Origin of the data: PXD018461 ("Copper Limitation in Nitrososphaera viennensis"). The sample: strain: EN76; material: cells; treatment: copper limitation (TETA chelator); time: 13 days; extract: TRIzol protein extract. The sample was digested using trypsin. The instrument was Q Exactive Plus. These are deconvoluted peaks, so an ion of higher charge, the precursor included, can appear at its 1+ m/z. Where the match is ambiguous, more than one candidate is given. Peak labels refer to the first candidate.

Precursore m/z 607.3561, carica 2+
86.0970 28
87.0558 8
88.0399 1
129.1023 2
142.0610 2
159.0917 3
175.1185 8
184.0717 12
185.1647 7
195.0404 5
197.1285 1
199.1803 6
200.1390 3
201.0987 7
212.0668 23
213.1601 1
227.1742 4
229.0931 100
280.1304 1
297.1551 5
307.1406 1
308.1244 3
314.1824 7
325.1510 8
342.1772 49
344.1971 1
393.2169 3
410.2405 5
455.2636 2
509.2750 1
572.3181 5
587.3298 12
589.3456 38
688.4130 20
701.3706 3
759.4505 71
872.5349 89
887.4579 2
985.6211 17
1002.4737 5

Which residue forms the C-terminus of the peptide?
Arginine, i.e. R.

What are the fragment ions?
175.1185 is y1 +R, 589.3456 is y5, 688.4130 is y6 +V, 759.4505 is y7 +A, 872.5349 is y8 +I, 985.6211 is y9 +I, 229.0931 is b2 +NN, 342.1772 is b3 +I, 455.2636 is b4 +I, 572.3181 is y5-NH3, 212.0668 is b2-NH3, 325.1510 is b3-NH3, 509.2750 is b5-NH3, 87.0558 is a1, 201.0987 is a2, 314.1824 is a3, 197.1285 is internal-VP, 199.1803 is internal-II-CO, 227.1742 is internal-II, 344.1971 is internal-PVF, 86.0970 is immonium L/I

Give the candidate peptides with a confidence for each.
NNIIAVPVFAR
Confidence in the match: confident, 99%

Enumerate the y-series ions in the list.
y1, y5, y6, y7, y8 and y9.

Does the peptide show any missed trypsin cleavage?
No missed sites.